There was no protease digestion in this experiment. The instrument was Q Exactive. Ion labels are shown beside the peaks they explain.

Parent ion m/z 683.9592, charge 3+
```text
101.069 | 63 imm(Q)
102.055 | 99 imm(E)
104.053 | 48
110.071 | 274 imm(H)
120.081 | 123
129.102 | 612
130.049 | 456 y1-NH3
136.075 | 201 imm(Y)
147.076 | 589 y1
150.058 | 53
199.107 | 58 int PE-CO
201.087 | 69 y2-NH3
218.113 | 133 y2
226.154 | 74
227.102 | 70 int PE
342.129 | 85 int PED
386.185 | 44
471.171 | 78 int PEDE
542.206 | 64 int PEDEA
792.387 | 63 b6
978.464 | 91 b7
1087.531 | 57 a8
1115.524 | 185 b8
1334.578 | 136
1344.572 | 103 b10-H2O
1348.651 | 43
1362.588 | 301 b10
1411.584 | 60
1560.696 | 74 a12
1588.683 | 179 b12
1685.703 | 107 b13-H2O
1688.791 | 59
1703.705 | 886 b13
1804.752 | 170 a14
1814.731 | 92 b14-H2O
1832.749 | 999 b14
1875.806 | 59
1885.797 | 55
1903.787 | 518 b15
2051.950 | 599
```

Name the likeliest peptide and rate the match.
{"YEERLTWHSC[+57.0215]PEDEAQ": "high"}

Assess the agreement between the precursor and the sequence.
Calc. m/z 683.9584, error +1.1 ppm.

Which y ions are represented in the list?
y1 and y2.